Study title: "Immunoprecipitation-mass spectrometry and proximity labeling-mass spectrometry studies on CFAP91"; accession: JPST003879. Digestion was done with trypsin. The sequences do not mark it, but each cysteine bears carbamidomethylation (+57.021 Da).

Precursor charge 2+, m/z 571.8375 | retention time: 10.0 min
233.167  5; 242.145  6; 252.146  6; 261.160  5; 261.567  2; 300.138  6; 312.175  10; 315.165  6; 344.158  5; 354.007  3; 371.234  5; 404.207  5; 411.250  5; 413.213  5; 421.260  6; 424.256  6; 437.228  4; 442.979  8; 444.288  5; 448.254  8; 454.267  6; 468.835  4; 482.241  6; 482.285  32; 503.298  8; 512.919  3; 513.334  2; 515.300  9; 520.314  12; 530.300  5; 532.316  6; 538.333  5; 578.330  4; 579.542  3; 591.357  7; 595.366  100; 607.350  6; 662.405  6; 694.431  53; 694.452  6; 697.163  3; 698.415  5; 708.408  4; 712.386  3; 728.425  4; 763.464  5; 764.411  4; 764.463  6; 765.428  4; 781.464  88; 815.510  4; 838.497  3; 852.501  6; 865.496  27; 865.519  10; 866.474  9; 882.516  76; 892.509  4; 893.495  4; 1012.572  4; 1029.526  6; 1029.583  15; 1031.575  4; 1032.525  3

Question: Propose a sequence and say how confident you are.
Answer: LFTSVIAVHR
Estimated probability: 0.99
Competing matches: none

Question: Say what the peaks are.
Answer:
233.167 → a2
261.160 → b2
312.175 → y2
411.250 → y3
482.285 → y4
515.300 → y9(2+)
530.300 → b5-H2O
578.330 → y5-NH3
595.366 → y5
694.431 → y6
763.464 → y7-H2O
781.464 → y7
865.496 → y8-NH3
882.516 → y8
1012.572 → y9-NH3
1029.583 → y9

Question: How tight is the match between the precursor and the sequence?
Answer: The error is -0.3 ppm relative to the theoretical m/z of 571.8377.

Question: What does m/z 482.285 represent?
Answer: Peak at m/z 482.285, assigned y4: the last 4 residues (AVHR), charge 1+.

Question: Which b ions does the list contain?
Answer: b2.